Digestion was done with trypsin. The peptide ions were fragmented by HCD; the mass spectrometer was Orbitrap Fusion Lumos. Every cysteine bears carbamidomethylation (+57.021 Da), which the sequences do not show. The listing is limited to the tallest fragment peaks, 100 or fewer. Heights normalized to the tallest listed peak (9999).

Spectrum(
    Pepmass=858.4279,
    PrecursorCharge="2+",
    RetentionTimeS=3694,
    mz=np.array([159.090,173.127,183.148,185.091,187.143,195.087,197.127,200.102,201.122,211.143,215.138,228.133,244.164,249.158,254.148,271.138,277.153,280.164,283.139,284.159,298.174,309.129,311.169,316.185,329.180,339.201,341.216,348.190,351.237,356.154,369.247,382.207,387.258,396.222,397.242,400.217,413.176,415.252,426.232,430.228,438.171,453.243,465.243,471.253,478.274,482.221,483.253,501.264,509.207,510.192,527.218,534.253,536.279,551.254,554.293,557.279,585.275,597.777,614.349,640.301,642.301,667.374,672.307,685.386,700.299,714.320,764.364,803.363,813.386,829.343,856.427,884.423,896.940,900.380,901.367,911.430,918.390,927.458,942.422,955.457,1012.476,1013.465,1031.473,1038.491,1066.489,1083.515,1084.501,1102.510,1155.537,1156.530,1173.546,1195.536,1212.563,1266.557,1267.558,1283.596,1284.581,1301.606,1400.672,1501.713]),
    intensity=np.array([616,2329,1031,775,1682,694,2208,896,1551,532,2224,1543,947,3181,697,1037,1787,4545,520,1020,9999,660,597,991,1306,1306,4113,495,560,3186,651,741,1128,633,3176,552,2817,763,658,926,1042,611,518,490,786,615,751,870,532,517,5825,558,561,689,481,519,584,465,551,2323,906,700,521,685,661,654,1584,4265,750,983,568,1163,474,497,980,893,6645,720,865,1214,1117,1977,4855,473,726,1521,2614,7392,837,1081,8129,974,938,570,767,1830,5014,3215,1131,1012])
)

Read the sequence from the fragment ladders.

For precursor m/z 858.4279 and charge 2+: neutral mass 1714.841 Da.

The y series is read from the C-terminus and starts from water plus a proton (19.018):
y 356.154: +337.136 = residues not identified by this step
y 413.176: +57.022 = G
y 527.218: +114.042 = N
y 640.301: +113.083 = L/I
y 803.363: +163.062 = Y
y 918.390: +115.027 = D
y 1031.473: +113.083 = L/I
y 1102.510: +71.037 = A
y 1173.546: +71.036 = A
y 1301.606: +128.060 = Q
y 1400.672: +99.066 = V
y 1501.713: +101.041 = T
The gap from the last y ion to the whole peptide (MH+) is 214.14, which corresponds to tentatively L/I + T, order unknown

b ladder from the N-terminus, baseline proton = 1.007:
b2 215.138: +214.131 = tentatively L/I + T, order unknown
b3 316.185: +101.047 = T
b4 415.252: +99.067 = V
b6 614.349: +199.097 = tentatively A + Q, order unknown
b7 685.386: +71.037 = A

So far the sequence reads [214.131 Da]TVQAALDYLNG[337.136 Da], with masses in place of the unread parts. Leu and Ile weigh the same, so both are written L.

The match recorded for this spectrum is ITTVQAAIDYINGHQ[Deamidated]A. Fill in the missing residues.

214.131 = IT (calculated 214.132)
337.136 = HQ[Deamidated]A (calculated 337.139)
Total: 1714.853 Da calculated, 1714.841 Da from the precursor.

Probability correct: 0.90
Annotation: 356.154 = y3, 413.176 = y4, 527.218 = y5, 640.301 = y6, 803.363 = y7, 918.390 = y8, 1031.473 = y9, 1102.510 = y10, 1173.546 = y11, 1301.606 = y12, 1400.672 = y13, 1501.713 = y14, 215.138 = b2, 316.185 = b3, 415.252 = b4, 614.349 = b6, 685.386 = b7, 510.192 = y5-NH3, 900.380 = y8-H2O, 901.367 = y8-NH3, 1013.465 = y9-H2O, 1084.501 = y10-H2O, 1155.537 = y11-H2O, 1156.530 = y11-NH3, 1283.596 = y12-H2O, 1284.581 = y12-NH3, 642.301 = y12-H2O++, 197.127 = b2-H2O, 298.174 = b3-H2O, 397.242 = b4-H2O, 667.374 = b7-H2O, 187.143 = a2, 387.258 = a4, 173.127 = TV-CO internal, 195.087 = GH internal, 200.102 = QA internal, 201.122 = TV internal, 228.133 = VQ internal, 249.158 = YI-CO internal, 271.138 = QAA internal, 277.153 = YI internal, 309.129 = NGH internal, 311.169 = TVQ-H2O internal, 329.180 = TVQ internal, 400.217 = TVQA internal, 430.228 = TTVQ internal, 438.171 = NGHQ[Deamidated] internal